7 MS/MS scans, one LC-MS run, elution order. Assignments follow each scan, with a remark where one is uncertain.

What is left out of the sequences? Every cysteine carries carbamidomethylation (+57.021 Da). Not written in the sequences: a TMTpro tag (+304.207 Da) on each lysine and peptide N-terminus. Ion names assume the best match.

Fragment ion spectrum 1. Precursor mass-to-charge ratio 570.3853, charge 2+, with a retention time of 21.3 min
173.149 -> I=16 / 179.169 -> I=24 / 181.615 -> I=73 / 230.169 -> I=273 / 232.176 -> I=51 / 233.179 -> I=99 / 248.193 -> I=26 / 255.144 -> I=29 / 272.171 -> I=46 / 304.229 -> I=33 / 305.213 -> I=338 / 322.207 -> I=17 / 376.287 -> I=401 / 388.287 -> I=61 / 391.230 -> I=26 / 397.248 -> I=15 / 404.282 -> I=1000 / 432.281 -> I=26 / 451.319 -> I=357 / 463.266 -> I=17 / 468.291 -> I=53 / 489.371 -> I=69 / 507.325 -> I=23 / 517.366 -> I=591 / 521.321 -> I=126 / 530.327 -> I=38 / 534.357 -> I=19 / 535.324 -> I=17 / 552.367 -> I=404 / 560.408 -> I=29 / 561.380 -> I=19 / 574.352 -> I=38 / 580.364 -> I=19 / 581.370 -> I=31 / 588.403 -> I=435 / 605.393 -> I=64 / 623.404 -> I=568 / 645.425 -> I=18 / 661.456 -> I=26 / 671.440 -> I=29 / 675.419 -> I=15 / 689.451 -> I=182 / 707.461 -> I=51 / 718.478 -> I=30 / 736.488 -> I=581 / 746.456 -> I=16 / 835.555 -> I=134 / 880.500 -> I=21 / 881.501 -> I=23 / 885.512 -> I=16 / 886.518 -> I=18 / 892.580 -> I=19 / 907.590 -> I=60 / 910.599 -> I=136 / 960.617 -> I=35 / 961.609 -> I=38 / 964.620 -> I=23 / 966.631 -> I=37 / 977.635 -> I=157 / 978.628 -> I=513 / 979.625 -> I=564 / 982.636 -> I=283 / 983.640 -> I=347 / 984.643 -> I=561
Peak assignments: -
Candidates, best first: unassigned
Neutral mass: 1138.756 Da

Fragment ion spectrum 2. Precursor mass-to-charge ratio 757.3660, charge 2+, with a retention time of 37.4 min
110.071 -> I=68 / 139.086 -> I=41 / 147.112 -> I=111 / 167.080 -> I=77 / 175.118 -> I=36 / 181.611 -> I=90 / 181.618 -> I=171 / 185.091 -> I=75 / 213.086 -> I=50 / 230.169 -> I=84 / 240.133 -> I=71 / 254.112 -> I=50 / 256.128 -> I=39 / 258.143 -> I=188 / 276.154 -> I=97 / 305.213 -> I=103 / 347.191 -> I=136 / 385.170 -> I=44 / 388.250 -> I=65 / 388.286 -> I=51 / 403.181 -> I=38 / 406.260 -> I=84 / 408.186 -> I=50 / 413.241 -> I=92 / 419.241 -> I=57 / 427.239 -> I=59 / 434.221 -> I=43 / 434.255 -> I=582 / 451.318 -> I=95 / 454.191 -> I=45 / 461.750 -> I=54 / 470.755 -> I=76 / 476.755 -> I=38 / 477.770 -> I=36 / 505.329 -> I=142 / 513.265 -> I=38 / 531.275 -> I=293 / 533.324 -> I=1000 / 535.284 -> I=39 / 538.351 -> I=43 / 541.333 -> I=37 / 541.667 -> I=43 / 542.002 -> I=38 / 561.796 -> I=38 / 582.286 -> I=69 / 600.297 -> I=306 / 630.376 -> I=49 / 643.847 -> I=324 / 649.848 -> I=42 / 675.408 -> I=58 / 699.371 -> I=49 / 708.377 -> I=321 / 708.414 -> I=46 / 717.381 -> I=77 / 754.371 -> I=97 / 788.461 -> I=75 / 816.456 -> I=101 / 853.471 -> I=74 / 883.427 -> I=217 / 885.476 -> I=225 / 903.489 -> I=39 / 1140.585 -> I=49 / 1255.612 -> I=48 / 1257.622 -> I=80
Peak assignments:
  175.118 y1
  385.170 y6++
  434.255 b1
  533.324 b2
  630.376 b3
  883.427 y8-H3PO4
  406.260 a1
  505.329 a2
  708.377 precursor-H3PO4++
  305.213 whole tag
Candidates, best first:
1. EVPDADS[+79.9663]LQR (less likely, 35%)
Neutral mass: 1512.717 Da

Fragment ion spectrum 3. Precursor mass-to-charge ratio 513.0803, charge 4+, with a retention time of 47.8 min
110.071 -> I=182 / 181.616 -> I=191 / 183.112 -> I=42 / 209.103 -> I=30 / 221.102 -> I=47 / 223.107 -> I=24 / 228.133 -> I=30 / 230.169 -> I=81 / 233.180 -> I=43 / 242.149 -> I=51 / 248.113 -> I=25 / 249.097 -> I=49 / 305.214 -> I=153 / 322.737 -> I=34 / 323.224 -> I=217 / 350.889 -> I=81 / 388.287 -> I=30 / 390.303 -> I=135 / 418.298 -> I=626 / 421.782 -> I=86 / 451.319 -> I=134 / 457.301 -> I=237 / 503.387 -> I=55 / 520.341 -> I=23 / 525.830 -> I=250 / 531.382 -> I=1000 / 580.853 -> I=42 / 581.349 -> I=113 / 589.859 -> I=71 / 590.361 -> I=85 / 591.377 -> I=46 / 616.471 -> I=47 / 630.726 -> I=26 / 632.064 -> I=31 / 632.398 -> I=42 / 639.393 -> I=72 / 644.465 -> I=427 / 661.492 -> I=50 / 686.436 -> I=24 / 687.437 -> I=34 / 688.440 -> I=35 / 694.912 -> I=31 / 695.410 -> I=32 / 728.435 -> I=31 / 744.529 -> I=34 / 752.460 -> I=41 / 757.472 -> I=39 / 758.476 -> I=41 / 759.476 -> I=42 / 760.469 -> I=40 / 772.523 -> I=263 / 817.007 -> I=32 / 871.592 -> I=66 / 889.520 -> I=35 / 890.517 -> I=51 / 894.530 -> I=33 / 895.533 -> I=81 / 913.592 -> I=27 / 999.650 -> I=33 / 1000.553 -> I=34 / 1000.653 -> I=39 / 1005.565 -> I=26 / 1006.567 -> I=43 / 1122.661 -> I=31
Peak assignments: -
Candidates, best first: no confident match
Neutral mass: 2048.292 Da

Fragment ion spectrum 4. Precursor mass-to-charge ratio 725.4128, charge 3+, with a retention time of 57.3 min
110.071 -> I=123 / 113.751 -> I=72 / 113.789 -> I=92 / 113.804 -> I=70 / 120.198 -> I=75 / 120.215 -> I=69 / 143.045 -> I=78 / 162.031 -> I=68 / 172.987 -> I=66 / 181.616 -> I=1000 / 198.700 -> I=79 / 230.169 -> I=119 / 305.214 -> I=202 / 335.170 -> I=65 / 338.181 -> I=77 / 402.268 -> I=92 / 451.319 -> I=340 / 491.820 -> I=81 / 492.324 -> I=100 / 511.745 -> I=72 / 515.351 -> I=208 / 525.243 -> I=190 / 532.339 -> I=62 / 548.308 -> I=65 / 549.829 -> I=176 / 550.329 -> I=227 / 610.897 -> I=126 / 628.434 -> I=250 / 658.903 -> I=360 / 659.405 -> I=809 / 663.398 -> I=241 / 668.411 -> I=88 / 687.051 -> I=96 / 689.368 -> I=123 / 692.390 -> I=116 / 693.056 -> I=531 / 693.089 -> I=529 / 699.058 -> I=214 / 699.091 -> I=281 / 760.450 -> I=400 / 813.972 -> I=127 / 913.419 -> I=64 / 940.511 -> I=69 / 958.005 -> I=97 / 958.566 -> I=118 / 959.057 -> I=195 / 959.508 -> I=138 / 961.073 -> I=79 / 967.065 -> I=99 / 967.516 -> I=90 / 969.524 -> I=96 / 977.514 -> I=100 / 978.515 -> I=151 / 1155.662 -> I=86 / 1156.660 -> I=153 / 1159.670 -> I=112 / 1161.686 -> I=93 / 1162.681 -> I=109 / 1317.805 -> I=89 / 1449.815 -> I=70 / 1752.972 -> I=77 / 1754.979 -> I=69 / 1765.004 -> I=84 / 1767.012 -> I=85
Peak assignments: -
Candidates, best first: unassigned
Neutral mass: 2173.217 Da

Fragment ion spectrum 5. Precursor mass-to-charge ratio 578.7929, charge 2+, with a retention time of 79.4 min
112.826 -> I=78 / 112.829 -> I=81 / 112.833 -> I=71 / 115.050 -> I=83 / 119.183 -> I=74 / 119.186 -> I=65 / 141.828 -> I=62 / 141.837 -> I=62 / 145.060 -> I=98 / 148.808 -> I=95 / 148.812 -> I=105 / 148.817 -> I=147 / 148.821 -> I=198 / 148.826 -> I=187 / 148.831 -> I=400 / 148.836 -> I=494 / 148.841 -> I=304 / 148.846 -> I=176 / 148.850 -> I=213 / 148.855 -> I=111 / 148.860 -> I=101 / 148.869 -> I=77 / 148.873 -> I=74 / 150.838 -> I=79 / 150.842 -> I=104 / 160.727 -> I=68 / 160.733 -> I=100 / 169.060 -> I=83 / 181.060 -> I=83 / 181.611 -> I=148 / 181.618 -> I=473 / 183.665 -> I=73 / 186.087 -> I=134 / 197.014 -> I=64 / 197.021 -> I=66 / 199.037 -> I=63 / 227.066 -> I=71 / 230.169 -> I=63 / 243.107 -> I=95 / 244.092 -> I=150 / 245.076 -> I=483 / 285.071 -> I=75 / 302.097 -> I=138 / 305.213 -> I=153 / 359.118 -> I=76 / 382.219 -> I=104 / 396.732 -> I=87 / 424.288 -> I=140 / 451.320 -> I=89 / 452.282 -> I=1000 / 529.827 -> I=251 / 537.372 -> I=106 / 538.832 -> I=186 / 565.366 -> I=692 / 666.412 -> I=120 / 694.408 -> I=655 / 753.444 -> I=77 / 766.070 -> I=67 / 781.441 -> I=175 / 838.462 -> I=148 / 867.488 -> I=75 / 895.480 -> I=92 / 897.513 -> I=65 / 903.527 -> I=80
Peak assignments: -
Candidates, best first: unknown
Neutral mass: 1155.571 Da

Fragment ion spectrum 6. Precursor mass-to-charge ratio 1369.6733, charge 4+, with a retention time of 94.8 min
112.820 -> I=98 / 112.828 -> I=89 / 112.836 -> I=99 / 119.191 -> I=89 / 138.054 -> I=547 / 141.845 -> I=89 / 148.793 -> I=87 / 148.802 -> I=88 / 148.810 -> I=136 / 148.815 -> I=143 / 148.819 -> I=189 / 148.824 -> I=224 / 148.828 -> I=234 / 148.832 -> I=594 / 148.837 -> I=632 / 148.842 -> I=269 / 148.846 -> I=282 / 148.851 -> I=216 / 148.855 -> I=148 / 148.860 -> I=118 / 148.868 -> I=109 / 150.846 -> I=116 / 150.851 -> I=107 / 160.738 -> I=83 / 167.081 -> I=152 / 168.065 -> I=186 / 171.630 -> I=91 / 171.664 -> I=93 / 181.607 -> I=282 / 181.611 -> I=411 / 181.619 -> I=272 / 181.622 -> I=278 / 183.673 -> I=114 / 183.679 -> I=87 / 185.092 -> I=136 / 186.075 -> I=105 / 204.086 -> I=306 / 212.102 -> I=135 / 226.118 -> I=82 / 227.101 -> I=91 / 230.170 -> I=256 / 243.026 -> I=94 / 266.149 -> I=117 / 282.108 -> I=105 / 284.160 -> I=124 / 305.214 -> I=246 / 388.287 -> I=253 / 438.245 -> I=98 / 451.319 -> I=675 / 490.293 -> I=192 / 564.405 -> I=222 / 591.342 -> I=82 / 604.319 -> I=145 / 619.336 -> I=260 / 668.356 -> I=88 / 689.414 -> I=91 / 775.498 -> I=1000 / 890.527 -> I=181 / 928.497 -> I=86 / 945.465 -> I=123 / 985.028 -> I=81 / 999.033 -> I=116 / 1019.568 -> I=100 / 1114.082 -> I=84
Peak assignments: -
Candidates, best first: none found
Neutral mass: 5474.664 Da

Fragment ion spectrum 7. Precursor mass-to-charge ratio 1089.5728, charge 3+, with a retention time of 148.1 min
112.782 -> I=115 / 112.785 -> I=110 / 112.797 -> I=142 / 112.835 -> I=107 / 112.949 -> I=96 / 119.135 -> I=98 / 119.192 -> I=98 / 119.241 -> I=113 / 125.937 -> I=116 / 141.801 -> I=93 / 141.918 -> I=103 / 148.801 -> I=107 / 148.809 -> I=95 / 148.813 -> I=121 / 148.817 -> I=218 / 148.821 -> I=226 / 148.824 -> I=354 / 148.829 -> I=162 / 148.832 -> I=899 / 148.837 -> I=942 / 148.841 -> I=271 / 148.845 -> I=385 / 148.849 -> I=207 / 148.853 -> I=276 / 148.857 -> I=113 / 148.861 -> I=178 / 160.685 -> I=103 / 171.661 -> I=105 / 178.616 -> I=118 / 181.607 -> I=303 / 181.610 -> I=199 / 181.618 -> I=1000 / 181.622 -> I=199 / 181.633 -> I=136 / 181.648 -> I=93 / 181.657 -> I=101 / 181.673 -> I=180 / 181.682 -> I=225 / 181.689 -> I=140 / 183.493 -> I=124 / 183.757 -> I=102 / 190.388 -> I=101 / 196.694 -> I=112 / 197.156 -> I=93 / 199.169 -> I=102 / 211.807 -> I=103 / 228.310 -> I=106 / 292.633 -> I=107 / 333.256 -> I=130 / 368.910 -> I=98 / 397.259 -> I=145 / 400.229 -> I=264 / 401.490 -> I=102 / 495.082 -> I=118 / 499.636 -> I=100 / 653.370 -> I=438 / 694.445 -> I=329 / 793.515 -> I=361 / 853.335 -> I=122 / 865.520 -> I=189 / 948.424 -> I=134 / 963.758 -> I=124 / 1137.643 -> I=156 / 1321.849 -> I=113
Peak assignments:
  400.229 y4
  653.370 y7
  865.520 y9
  694.445 b3
  793.515 b4
  1137.643 b8
Candidates, best first:
1. IIYVGSAESEEYDQVLDSVLVGPVPAGR (about even, 60%)
Neutral mass: 3265.697 Da

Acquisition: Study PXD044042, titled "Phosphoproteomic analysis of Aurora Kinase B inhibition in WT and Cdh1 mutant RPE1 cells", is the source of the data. Taxonomy: Homo sapiens. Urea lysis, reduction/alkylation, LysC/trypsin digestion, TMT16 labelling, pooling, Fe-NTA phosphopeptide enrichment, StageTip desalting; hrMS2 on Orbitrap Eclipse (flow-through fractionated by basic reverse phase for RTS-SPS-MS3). Experimental condition: strain: RPE1; material: cells; tmt mix: wild type and Cdh1 mutant, barasertib and untreated. Peptides were generated by digestion with trypsin. MS2 spectra: HCD, acquired on Orbitrap Eclipse.